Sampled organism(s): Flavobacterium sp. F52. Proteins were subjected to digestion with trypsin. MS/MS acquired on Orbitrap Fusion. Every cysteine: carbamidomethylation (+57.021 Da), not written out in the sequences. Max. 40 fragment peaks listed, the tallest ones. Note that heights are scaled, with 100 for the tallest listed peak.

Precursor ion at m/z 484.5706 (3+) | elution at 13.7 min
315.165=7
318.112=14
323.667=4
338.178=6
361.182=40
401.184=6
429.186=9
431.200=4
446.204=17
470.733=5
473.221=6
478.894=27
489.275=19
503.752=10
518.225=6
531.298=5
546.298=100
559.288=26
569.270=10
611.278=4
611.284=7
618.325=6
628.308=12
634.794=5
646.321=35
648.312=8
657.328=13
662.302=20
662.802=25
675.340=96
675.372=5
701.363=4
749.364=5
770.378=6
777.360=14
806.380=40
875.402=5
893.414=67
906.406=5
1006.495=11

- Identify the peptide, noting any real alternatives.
  1. KGEMLSMEGKGER	99%

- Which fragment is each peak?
  y5 at 546.298; y6 at 675.340; y8 at 893.414; y3 at 361.182; y7 at 806.380; b6 at 646.321; prec-17^3 at 478.894; b5 at 559.288; y12^2 iso1 at 662.802; y12^2 at 662.302; y4 at 489.275; b4 at 446.204; b7 at 777.360; int GEM at 318.112; y6-18 at 657.328; b6-18 at 628.308; y9 at 1006.495; y10^2 at 569.270; y9^2 at 503.752; b3 at 315.165; a6 at 618.325; y8-18 at 875.402; b8 at 906.406; a7 at 749.364; a5 at 531.298; b6^2 at 323.667